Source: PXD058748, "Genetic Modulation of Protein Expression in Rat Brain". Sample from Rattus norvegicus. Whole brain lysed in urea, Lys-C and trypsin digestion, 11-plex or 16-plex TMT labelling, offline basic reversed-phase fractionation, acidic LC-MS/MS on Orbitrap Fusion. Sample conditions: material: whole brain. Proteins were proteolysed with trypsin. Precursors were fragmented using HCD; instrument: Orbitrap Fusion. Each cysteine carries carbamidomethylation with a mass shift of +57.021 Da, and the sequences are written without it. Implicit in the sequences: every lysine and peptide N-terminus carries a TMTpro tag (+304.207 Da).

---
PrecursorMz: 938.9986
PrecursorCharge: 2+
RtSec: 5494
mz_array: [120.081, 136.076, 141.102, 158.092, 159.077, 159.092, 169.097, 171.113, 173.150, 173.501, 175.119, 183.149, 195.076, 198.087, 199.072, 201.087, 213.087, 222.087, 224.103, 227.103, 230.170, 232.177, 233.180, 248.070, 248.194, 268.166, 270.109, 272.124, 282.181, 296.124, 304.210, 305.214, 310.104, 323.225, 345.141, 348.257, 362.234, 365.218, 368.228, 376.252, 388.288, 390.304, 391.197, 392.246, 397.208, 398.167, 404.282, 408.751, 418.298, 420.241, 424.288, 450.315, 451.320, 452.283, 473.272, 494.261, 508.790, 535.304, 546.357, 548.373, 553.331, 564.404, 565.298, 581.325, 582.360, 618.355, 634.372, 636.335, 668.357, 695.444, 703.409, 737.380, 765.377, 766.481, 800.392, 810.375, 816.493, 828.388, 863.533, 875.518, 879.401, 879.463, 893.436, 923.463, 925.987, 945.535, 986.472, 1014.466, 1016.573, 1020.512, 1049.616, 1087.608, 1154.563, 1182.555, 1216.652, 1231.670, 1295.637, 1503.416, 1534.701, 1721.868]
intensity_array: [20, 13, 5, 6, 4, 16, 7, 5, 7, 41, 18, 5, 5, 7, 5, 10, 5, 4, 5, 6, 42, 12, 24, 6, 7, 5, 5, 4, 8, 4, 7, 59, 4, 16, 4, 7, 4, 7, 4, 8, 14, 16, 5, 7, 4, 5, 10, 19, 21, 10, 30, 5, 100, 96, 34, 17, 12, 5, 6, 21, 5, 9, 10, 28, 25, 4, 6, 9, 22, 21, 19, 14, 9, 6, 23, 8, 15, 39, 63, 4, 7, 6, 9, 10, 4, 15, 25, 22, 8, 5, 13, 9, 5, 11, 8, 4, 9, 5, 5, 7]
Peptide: FESCWPALMK (confidence 0.99)
Molecular formula: C74[13C]14H135N15[15N]4O21S2
Calculated monoisotopic mass: 1875.9872 Da
Explained intensity: 47%
Bonds covered: 9 of 9
Source protein: Intraflagellar transport protein 22 homolog (Ift22, Q5FVJ7)
Species: Rattus norvegicus
Measured neutral mass: 1875.983 Da
Fragment matches:
120.081	imm F
159.092	imm W
282.181	int PAL
305.214	tag ion
424.288	a1+
451.320	y1+
452.283	b1+
553.331	a2+
581.325	b2+
582.360	y2+
668.357	b3+
695.444	y3+
766.481	y4+
800.392	a4+
810.375	b4-H2O+
828.388	b4+
863.533	y5+
986.472	a5+
1014.466	b5+
1049.616	y6+
1154.563	a7+
1182.555	b7+
1295.637	b8+